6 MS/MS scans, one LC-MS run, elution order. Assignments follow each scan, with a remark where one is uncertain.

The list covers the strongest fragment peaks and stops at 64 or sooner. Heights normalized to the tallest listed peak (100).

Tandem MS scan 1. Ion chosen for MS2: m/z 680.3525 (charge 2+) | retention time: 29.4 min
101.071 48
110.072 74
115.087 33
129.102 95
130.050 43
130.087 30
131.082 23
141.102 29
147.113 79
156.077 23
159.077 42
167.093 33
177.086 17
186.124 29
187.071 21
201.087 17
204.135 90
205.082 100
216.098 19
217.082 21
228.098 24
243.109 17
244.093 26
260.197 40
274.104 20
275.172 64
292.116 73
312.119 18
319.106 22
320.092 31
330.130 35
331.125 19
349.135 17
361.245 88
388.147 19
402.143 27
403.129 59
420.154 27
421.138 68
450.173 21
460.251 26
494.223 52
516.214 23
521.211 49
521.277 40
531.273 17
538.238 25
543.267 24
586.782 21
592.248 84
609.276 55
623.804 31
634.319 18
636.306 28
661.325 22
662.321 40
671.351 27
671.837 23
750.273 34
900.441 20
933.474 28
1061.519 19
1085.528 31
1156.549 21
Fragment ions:
  147.113 y1
  204.135 y2
  275.172 y3
  460.251 y5
  933.474 y9
  1061.519 y11
  531.273 y11^2+
  623.804 y13^2+
  900.441 b9
  1085.528 b11
  543.267 b11^2+
  1156.549 b12
  129.102 y1-H2O
  130.087 y1-NH3
  186.124 y2-H2O
  586.782 y12-NH3^2+
  671.351 precursor-H2O^2+
  671.837 precursor-NH3^2+
  243.109 GQG internal
  101.071 imm(Q)
  110.072 imm(H)
First choice: LGQGAHH(cam)AAGQAGK (prob. 20%); else LGQGAH(cam)HAAGQAGK (prob. 20%)
Measured neutral mass: 1358.690 Da

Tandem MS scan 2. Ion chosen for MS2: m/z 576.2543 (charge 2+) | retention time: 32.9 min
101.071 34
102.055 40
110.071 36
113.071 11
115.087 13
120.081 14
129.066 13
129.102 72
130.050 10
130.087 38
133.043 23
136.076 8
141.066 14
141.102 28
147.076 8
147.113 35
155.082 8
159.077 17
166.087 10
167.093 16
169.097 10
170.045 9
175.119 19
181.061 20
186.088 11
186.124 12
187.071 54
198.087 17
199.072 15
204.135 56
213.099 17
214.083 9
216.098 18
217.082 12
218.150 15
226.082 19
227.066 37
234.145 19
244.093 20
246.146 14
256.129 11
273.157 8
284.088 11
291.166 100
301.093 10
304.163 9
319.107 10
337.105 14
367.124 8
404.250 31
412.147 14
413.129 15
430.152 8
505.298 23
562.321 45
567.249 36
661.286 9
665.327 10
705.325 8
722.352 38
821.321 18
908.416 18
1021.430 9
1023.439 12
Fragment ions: -
First choice: unidentified
Measured neutral mass: 1150.494 Da

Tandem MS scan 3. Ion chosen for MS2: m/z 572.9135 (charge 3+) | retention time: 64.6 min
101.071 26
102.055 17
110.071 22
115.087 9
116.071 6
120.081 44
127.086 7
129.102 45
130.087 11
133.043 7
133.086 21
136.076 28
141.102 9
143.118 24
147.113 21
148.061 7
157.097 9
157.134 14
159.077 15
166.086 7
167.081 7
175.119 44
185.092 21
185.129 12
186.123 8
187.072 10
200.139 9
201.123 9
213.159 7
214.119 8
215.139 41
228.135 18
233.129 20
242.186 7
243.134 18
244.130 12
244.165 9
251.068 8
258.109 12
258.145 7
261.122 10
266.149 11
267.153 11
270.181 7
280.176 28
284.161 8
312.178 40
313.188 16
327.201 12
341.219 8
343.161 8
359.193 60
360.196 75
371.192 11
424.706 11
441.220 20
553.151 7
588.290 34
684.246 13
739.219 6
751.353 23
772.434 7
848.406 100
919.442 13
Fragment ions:
  175.119 y1
  312.178 y2
  441.220 y3
  588.290 y4
  751.353 y5
  848.406 y6
  424.706 y6^2+
  919.442 y7
  243.134 b2
  684.246 b6
  215.139 a2
  102.055 imm(E)
  110.071 imm(H)
  120.081 imm(F)
  136.076 imm(Y)
First choice: IEDDND(-h2o)NAPYFEHR (prob. 30%); else IEDD(-h2o)NDNAPYFEHR (prob. 30%); else IED(-h2o)DNDNAPYFEHR (prob. 30%)
Protein: Desmocollin-1 (DSC1, Q08554)
Measured neutral mass: 1715.719 Da

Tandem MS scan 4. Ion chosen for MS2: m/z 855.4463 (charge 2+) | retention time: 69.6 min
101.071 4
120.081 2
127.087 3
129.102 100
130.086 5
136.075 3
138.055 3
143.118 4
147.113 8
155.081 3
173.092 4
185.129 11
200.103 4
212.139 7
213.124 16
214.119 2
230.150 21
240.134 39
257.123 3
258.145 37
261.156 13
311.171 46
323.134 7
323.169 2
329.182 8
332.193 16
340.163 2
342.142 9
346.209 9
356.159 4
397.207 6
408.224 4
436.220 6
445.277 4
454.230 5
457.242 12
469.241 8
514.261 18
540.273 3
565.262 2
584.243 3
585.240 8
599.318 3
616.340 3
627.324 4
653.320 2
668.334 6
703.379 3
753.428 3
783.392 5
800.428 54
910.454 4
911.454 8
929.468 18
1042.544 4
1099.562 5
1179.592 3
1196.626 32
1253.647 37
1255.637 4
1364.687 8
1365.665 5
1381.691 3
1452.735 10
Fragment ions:
  147.113 y1
  261.156 y2
  332.193 y3
  445.277 y4
  616.340 y6
  703.379 y7
  800.428 y8
  929.468 y9
  1042.544 y10
  1099.562 y11
  1196.626 y12
  1253.647 y13
  627.324 y13^2+
  1381.691 y14
  1452.735 y15
  258.145 b2
  329.182 b3
  457.242 b4
  514.261 b5
  668.334 b7
  910.454 b9
  130.086 y1-NH3
  599.318 y6-NH3
  783.392 y8-NH3
  911.454 y9-H2O
  1179.592 y12-NH3
  1364.687 y14-NH3
  240.134 b2-H2O
  311.171 b3-H2O
  129.102 a1
  230.150 a2
  127.087 GP-CO internal
  155.081 GP internal
  173.092 TA internal
  185.129 IA internal
  200.103 AQ internal
  257.123 AQG internal
  340.163 QGPG internal
  356.159 PSGN internal
  397.207 PGLE internal
  469.241 PSGNI internal
  540.273 PSGNIA internal
  101.071 imm(Q)
First choice: (cam)-VTAQGPGLEPSGNIANK (prob. 75%)
Measured neutral mass: 1708.878 Da

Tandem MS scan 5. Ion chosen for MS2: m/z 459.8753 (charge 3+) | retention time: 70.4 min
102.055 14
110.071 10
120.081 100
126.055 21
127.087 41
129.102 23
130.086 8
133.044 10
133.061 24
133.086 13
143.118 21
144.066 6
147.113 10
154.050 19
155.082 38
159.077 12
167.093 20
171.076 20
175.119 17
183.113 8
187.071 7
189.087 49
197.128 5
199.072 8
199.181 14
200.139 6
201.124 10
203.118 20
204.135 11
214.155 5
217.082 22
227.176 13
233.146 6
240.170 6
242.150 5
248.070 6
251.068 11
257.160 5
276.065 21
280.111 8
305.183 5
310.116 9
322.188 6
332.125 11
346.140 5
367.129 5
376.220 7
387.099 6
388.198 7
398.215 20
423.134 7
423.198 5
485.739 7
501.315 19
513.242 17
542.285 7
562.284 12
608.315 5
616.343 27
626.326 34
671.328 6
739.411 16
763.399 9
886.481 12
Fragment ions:
  147.113 y1
  204.135 y2
  398.215 y3
  513.242 y4
  626.326 y5
  739.411 y6
  886.481 y7
  217.082 b2
  129.102 y1-H2O
  130.086 y1-NH3
  608.315 y5-H2O
  199.072 b2-H2O
  189.087 a2
  423.134 DC(cam)F internal
  423.198 LDH(cam) internal
  102.055 imm(E)
  110.071 imm(H)
  120.081 imm(F)
  133.044 imm(C(cam))
First choice: SEDC(cam)FILDH(cam)GK (prob. 75%)
Measured neutral mass: 1376.604 Da

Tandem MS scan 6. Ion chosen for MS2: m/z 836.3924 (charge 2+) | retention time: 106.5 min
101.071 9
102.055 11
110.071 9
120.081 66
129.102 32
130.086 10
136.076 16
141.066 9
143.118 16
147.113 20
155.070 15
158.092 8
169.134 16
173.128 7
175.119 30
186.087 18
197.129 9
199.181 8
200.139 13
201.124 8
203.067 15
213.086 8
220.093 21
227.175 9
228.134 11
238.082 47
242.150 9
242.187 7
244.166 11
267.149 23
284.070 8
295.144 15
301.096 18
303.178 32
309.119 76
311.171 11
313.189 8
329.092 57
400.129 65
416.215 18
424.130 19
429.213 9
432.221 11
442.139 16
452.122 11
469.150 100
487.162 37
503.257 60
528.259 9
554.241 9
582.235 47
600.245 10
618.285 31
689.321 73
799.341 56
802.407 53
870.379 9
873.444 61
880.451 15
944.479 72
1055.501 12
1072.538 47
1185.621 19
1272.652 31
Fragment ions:
  175.119 y1
  303.178 y2
  432.221 y3
  503.257 y4
  618.285 y5
  689.321 y6
  802.407 y7
  873.444 y8
  799.341 b7
  870.379 b8
  158.092 y1-NH3
  101.071 a1
  102.055 imm(E)
First choice: QC(cam)ANLE(-h2o)TAIADAEQR (prob. 60%); else QC(cam)ANLET(-h2o)AIADAEQR (prob. 25%)
Protein: Keratin, type II cytoskeletal 73 (KRT73, Q86Y46)
Measured neutral mass: 1670.770 Da

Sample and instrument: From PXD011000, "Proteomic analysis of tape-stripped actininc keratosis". Material from Homo sapiens was analysed. Recorded for this sample: material: skin stratum corneum (tape strip); clinical group: actinic keratosis lesion. Enzymatic digestion was performed using trypsin. Acquired on Q Exactive with HCD.